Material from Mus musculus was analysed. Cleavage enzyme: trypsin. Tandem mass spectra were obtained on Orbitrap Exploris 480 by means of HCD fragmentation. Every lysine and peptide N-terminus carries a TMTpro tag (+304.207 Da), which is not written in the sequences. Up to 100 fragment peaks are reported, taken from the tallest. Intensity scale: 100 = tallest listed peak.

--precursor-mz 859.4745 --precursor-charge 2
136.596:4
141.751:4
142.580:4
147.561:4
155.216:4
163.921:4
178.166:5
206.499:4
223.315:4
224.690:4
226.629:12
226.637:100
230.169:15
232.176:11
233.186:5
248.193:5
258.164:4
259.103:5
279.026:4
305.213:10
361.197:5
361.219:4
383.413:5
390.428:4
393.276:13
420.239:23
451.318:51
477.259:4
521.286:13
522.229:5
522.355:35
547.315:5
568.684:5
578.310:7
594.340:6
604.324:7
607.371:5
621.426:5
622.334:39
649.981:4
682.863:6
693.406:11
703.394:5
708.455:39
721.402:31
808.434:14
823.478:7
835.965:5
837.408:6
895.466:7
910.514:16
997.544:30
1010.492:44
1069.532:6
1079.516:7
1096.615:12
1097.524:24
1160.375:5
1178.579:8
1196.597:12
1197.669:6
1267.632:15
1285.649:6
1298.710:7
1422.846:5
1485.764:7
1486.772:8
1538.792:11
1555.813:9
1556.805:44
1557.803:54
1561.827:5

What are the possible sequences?
DTTVSSDSVAK [0.99]

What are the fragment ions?
451.318 y1; 1010.492 b7; 708.455 y4; 622.334 b3; 522.355 y2; 721.402 b4; 997.544 y7; 1097.524 b8; 420.239 b1; 910.514 y6; 1267.632 b10; 808.434 b5; 521.286 b2; 1196.597 b9; 1096.615 y8; 693.406 a4; 305.213 cleaved tag; 1178.579 b9-H2O; 1079.516 b8-H2O; 895.466 b6; 1298.710 y10; 823.478 y5; 604.324 b3-H2O; 1197.669 y9; 594.340 a3; 1069.532 a8; 703.394 b4-H2O; 621.426 y3

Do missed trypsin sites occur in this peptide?
None.

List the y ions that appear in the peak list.
y1, y2, y3, y4, y5, y6, y7, y8, y9 and y10.

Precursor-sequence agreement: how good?
The mass error is -2.7 ppm, as the calculated m/z is 859.4768.

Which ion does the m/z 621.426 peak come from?
Identity of m/z 621.426: y3 - the last 3 residues (VAK), charge 1+.